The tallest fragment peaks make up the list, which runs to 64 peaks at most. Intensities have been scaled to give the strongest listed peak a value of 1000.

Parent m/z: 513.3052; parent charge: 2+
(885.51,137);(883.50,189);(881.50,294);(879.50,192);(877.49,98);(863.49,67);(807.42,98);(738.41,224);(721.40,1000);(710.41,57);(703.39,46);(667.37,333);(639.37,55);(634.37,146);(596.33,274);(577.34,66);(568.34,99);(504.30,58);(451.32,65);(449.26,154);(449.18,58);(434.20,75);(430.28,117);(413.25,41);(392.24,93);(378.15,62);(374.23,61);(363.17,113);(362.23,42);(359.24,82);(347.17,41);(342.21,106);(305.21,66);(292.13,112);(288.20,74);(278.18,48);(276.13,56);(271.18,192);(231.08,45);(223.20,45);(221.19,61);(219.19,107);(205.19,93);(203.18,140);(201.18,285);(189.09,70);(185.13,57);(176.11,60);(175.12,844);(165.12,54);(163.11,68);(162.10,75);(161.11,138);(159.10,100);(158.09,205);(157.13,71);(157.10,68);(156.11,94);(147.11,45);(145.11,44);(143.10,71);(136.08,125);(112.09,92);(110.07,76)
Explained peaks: y_1 (175.12) | b_4 (667.37) | b_3 (596.33) | b_5 (738.41) | y_1-17 (158.09) | y_2-17 (271.18) | b_2 (449.26) | y_6 (634.37) | y_4 (430.28) | y_3-17 (342.21) | a_3 (568.34) | b_1 (392.24) | imm R-17 (112.09) | y_3 (359.24) | y_2 (288.20) | tag ion (305.21) | y_5 (577.34) | parent-18(2+) (504.30) | a_5 (710.41) | int(GFA) (276.13) | a_4 (639.37) | y_4-17 (413.25) | int(GFAA) (347.17)
Leading candidate: [iTRAQ8plex]-SGFAALR
Match confidence: 0.99
PTMs: an iTRAQ 8-plex tag on the N-terminus
Calculated mass: 1024.5972 Da
Intensity explained: 42%
Observed mass: 1024.596 Da
Order not shown by the fragments: none

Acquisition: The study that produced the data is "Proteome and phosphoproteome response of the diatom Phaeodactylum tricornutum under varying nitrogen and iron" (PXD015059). Sample from Phaeodactylum tricornutum. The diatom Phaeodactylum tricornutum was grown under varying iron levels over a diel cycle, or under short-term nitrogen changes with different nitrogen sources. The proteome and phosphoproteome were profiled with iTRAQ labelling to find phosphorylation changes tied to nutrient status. Sample details: material: cells. Protein digestion was performed with trypsin. The mass spectrometer was LTQ Orbitrap Velos.